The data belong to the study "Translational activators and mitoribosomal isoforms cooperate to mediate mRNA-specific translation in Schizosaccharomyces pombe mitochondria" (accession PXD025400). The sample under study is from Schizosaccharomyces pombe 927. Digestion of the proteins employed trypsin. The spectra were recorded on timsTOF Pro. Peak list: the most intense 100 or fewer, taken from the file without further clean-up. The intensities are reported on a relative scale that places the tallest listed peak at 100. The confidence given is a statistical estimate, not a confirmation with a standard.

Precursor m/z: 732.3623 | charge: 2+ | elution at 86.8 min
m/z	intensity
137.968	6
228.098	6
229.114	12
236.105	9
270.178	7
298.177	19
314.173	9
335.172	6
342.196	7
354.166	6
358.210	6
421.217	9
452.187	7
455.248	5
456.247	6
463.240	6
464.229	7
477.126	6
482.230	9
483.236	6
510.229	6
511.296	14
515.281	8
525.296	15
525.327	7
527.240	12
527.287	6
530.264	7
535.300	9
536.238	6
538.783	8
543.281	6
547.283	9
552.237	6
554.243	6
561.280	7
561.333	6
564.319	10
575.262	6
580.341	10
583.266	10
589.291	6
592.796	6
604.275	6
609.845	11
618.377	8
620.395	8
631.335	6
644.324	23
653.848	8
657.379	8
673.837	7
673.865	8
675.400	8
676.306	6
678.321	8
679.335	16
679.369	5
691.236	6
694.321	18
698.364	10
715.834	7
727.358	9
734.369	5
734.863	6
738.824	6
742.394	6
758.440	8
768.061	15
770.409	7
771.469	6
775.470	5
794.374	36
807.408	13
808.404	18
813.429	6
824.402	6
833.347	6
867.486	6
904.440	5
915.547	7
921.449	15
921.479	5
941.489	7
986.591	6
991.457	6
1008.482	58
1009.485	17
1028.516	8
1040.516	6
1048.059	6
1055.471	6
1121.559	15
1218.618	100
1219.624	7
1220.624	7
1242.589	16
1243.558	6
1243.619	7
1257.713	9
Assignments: b_3-H2O at 228.098 | internal-SPL at 298.177 | b_5 at 456.247 | y_3 at 464.229 | a_6 at 515.281 | internal-LETW at 530.264 | b_6 at 543.281 | y_9 2+ at 561.280 | y_11-H2O 2+ at 644.324 | y_5-H2O at 676.306 | y_5 at 694.321 | b_8 at 770.409 | y_6 at 807.408 | y_7-NH3 at 904.440 | y_7 at 921.449 | y_8-NH3 at 991.457 | y_8 at 1008.482 | y_8 13C at 1009.485 | y_9 at 1121.559 | y_10 at 1218.618 | y_10 13C at 1219.624 | y_10 13C2 at 1220.624
Putative peptide: GTSPLSNLETWMK
Est. probability: 99%
Mods: none
Matched intensity: 36%
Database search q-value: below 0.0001
Protein match: Putative leucine--tRNA ligase, mitochondrial (SPAC4G8.09, Q09828)
Protein positions: 474-486
Taxon: Schizosaccharomyces pombe
Stretches of unproven order: G1-S3, E9-T10, W11-K13